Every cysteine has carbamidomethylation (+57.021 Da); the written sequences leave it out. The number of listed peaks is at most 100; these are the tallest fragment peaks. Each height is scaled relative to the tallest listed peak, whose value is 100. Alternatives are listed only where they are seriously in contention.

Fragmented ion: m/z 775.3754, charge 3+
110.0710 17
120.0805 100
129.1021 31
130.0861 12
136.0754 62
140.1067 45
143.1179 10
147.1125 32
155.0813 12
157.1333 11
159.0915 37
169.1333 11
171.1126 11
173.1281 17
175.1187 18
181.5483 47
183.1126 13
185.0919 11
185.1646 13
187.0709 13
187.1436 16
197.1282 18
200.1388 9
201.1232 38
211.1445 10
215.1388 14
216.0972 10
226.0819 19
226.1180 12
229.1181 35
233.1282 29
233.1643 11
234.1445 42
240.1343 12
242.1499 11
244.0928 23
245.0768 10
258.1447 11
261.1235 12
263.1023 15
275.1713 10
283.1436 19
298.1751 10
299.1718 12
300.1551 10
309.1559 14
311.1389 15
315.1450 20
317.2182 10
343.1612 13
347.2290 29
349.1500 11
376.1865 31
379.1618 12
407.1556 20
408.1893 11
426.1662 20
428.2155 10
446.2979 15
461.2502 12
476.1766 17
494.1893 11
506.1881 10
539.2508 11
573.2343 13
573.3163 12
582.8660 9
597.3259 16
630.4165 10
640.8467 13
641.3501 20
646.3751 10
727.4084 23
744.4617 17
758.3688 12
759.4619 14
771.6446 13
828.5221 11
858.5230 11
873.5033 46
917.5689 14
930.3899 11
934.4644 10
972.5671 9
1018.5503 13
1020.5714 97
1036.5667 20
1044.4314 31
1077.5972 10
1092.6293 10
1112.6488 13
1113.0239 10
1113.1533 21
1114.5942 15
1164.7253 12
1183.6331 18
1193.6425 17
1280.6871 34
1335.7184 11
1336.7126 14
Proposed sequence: IDFYFDENPYFENK(prop)VLSK 0.90
Mods: propionylation on K14; Formula: C111H154N22O33; Theoretical neutral mass: 2323.1049 Da; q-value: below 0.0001; From protein: Protein SET (SET, Q01105); Location: 137-154; Observed mass: 2323.104 Da; Residues the ladder does not order: I1-D2, F5-E7
Ion assignments:
m/z 120.0805: imm(F)
m/z 1020.5714: y8
m/z 136.0754: imm(Y)
m/z 873.5033: y7
m/z 234.1445: y2
m/z 201.1232: a2
m/z 229.1181: b2
m/z 1280.6871: y10
m/z 147.1125: y1
m/z 1044.4314: b8
m/z 129.1021: y1-H2O
m/z 376.1865: b3
m/z 347.2290: y3
m/z 426.1662: internal-DFY
m/z 641.3501: y10^2 iso1
m/z 1183.6331: y9
m/z 744.4617: y6
m/z 446.2979: y4
m/z 215.1388: y4-NH3^2
m/z 640.8467: y10^2
m/z 573.2343: internal-DFYF
m/z 130.0861: y1-NH3
m/z 539.2508: b4
m/z 930.3899: b7
m/z 408.1893: internal-PYF
m/z 630.4165: y5
m/z 428.2155: internal-ENK(prop)
m/z 506.1881: internal-FDEN

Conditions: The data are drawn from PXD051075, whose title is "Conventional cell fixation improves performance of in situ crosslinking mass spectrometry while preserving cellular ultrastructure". Species in the dataset: Escherichia coli and Homo sapiens. Peptides were generated by digestion with trypsin. Acquired on Orbitrap Eclipse with HCD.